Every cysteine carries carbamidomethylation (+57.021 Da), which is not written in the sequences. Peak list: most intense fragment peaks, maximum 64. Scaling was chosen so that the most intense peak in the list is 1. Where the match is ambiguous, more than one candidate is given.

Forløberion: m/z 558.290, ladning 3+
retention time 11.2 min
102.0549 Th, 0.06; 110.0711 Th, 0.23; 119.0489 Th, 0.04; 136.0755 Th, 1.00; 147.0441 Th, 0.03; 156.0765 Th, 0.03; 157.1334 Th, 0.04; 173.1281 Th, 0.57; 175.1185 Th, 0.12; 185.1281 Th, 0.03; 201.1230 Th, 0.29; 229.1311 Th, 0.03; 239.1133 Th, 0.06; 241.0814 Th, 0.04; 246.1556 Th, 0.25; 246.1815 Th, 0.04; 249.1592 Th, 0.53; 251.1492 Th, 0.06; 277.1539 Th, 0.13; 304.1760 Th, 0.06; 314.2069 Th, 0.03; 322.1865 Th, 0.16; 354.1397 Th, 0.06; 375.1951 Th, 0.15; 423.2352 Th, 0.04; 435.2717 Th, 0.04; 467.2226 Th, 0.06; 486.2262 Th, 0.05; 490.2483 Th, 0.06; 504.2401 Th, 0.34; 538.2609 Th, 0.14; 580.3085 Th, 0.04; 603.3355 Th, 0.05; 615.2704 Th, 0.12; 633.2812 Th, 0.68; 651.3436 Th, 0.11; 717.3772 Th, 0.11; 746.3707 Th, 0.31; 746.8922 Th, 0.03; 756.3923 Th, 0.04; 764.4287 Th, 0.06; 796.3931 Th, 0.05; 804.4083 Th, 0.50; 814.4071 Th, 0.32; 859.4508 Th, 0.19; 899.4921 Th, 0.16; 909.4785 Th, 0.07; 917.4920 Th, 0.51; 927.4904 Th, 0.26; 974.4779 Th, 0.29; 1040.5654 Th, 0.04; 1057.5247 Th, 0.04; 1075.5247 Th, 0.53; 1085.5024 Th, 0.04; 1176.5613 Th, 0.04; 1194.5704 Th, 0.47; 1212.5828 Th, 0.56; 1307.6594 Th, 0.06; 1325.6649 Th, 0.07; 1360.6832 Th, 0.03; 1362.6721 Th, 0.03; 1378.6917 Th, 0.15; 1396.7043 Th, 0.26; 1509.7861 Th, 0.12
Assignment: YLALHTDLLEEEAR - confident
Modified residues: none
Theoretical neutral mass: 1671.8468 Da
Backbone bonds with an ion: 13 of 13
Residues whose order the peaks leave open: none
Peak identities:
175.1185 → y1+
246.1556 → y2+
375.1951 → y3+
504.2401 → y4+
633.2812 → y5+
746.3707 → y6+
859.4508 → y7+
974.4779 → y8+
1075.5247 → y9+
538.2609 → y9++
1212.5828 → y10+
1325.6649 → y11+
1396.7043 → y12+
1509.7861 → y13+
277.1539 → b2+
814.4071 → b7+
927.4904 → b8+
1040.5654 → b9+
229.1311 → y2-NH3+
486.2262 → y4-H2O+
615.2704 → y5-H2O+
1194.5704 → y10-H2O+
1307.6594 → y11-H2O+
1378.6917 → y12-H2O+
796.3931 → b7-H2O+
909.4785 → b8-H2O+
249.1592 → a2+
899.4921 → a8+
157.1334 → int. LA-CO
185.1281 → int. LA
239.1133 → int. HT
251.1492 → int. LH
322.1865 → int. ALH
354.1397 → int. HTD
423.2352 → int. ALHT
435.2717 → int. LALH
467.2226 → int. LHTD
102.0549 → immonium E
110.0711 → immonium H
136.0755 → immonium Y

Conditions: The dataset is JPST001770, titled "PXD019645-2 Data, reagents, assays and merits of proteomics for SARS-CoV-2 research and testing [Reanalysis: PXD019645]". The sample was digested using trypsin. For these measurements the instrument was Orbitrap Fusion Lumos.